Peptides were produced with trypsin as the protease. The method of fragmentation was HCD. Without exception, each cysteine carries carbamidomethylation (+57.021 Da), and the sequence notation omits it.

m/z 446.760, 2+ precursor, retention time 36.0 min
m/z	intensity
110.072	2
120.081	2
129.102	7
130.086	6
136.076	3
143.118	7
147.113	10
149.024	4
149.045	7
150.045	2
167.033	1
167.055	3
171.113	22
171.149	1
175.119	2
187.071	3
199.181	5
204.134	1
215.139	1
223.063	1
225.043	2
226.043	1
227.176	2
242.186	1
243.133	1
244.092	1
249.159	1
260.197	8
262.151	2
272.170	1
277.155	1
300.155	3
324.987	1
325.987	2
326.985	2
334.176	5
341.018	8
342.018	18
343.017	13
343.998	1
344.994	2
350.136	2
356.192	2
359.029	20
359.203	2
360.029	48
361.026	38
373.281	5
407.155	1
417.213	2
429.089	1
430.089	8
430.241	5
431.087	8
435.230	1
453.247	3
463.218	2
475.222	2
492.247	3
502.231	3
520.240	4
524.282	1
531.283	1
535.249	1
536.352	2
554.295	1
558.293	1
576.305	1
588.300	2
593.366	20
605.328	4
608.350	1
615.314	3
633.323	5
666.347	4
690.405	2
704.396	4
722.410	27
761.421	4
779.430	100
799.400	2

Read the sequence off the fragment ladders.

Precursor at m/z 446.760 and 2+, hence neutral mass 891.505 Da.

Starting from water plus a proton (19.018), the y series reads from the C-terminus:
y1 147.113: +128.095 = K
y2 260.197: +113.084 = L/I
y3 373.281: +113.084 = L/I
y5 593.366: +220.085 = a gap that fits G + Y (order open)
y6 722.410: +129.044 = possibly E
y7 779.430: +57.020 = G
Last y -> MH+ (whole peptide): 113.08 = L/I

b fragments, read from the N-terminus, starting with one proton (1.007):
b2 171.113: +170.106 = a gap that fits A + V, or G + L/I (order open)
b3 300.155: +129.042 = possibly E
b5 520.240: +220.085 = a gap that fits G + Y (order open)
b6 633.323: +113.083 = L/I
Whole peptide (MH+, less water) minus the last b ion: 241.18 = a gap that fits K + L/I (order open)

The steps fix LG[129.042][220.085]LLK, where a mass stands for residues that they leave open. L is written for L/I.

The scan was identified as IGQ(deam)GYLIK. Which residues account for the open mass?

Gap 129.042 -> Q(deam) (129.043)
Gap 220.085 -> GY (220.085)
Total: 891.507 Da calculated, 891.505 Da from the precursor.

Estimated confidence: 0.99
Matched peaks: 129.102 y1-H2O, 130.086 y1-NH3, 136.076 imm Y, 143.118 a2, 147.113 y1, 171.113 b2, 187.071 GQ(deam) internal, 199.181 LI-CO internal, 227.176 LI internal, 242.186 y2-H2O, 244.092 GQ(deam)G internal, 249.159 YL-CO internal, 260.197 y2, 277.155 YL internal, 300.155 b3, 334.176 GYL internal, 350.136 Q(deam)GY internal, 373.281 y3, 407.155 GQ(deam)GY internal, 463.218 Q(deam)GYL internal, 492.247 a5, 502.231 b5-H2O, 520.240 b5, 593.366 y5, 605.328 a6, 615.314 b6-H2O, 633.323 b6, 722.410 y6, 779.430 y7